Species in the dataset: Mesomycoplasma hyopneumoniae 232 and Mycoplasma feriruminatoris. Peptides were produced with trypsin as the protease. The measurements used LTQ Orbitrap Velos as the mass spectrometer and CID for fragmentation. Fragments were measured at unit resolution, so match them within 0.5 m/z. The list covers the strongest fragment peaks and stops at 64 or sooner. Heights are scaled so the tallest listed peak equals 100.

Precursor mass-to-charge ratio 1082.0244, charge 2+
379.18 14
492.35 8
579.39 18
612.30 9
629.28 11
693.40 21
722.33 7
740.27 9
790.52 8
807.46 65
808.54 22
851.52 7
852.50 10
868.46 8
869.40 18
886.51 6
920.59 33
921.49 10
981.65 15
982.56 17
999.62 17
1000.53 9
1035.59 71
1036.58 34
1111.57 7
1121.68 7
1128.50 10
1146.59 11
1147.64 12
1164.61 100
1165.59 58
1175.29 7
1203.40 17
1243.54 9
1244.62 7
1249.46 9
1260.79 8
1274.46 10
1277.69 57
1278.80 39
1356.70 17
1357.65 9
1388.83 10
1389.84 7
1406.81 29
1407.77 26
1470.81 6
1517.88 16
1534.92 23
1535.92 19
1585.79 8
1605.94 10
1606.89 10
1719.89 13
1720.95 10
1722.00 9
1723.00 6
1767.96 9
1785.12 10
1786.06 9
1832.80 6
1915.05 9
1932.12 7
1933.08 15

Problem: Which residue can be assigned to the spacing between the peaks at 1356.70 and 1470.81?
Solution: Gap: 114.11 | Match: asparagine (N) | Residue mass: 114.04

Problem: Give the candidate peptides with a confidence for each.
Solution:
1. SNIENAQEIEDLNNSLFGR (very high, 99%)

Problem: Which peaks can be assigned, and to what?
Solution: 379.18 y3+; 492.35 y4+; 579.39 y5+; 612.30 b6-NH3+; 629.28 b6+; 693.40 y6+; 740.27 b7-NH3+; 790.52 y7-NH3+; 807.46 y7+; 808.54 y7+ M+1; 851.52 y15-H2O++; 868.46 b8-H2O+; 869.40 b8-NH3+; 886.51 b8+; 920.59 y8+; 921.49 y8+ M+1; 981.65 y17++ or b9-H2O+; 982.56 b9-NH3+; 999.62 b9+; 1000.53 b9+ M+1; 1035.59 y9+; 1036.58 y9+ M+1; 1111.57 b10-NH3+; 1128.50 b10+; 1146.59 y10-H2O+; 1147.64 y10-NH3+; 1164.61 y10+; 1165.59 y10+ M+1; 1243.54 b11+; 1244.62 b11+ M+1; 1260.79 y11-NH3+; 1277.69 y11+; 1278.80 y11+ M+1; 1356.70 b12+; 1357.65 b12+ M+1; 1388.83 y12-H2O+; 1389.84 y12-H2O+ M+1; 1406.81 y12+; 1407.77 y12+ M+1; 1470.81 b13+; 1517.88 y13-NH3+; 1534.92 y13+; 1535.92 y13+ M+1; 1605.94 y14+; 1606.89 y14+ M+1; 1719.89 y15+; 1720.95 y15+ M+1; 1767.96 b16-NH3+; 1932.12 b17+

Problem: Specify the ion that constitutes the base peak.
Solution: The peak at m/z 1164.61 is y10+: the last 10 residues (EDLNNSLFGR), charge 1+.